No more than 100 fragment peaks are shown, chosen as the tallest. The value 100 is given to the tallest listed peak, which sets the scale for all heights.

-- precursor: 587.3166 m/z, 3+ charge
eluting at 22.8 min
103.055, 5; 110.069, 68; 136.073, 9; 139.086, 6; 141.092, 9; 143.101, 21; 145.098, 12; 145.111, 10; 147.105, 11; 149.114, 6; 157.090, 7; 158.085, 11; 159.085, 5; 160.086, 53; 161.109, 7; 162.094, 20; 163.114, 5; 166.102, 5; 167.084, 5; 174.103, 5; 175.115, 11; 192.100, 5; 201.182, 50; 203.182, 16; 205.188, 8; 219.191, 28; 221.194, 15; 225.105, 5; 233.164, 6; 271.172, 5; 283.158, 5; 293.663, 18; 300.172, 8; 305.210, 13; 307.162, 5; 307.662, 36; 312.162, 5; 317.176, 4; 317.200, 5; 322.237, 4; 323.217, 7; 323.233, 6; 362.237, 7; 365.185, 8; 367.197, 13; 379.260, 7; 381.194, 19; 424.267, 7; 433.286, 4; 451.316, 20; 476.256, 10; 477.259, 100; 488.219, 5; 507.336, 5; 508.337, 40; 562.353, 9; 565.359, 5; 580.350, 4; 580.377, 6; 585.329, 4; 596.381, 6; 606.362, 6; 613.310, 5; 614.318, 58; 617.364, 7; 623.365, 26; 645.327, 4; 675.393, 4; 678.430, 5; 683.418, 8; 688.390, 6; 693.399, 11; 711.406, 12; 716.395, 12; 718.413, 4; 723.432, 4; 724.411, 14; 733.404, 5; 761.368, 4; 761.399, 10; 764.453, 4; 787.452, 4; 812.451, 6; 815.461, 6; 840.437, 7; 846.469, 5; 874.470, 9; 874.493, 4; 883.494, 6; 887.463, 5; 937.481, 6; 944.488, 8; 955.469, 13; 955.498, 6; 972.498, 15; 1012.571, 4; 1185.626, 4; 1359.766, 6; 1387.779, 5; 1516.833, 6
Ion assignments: y1 451.32; y2 508.34; y4 723.43; b1 362.24; b2 477.26; b3 614.32; b3^2+ 307.66; b4^2+ 381.19; b5 874.47; a5 846.47; imm(H) 110.07; whole tag 305.21
Sequence: [iTRAQ8plex]-GDHFLYTNGK[iTRAQ8plex] (0.90)
Mods: an iTRAQ 8-plex tag on the N-terminus and an iTRAQ 8-plex tag on K10
Elemental formula: C66[13C]14H122N20[15N]2O22
Precursor mass error: -13.3 ppm
Protein match: WD repeat-containing protein 1 (Wdr1, O88342)
Residues: 29-38
Observed mass: 1758.928 Da

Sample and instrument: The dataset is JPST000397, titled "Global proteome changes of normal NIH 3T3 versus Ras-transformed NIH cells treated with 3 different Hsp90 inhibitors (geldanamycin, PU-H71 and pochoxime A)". The biological material was derived from Mus musculus. The sample: material: cultured fibroblast cells; time: 24 h treatment; medium: DMEM with 10% fetal bovine serum; mixed in run: normal NIH-3T3 and Ras-transformed NIH-3T3 cells treated with vehicle (DMSO), geldanamycin, PU-H71 or pochoxime A. Peptides were generated by digestion with trypsin. The measurements were made on TripleTOF 5600.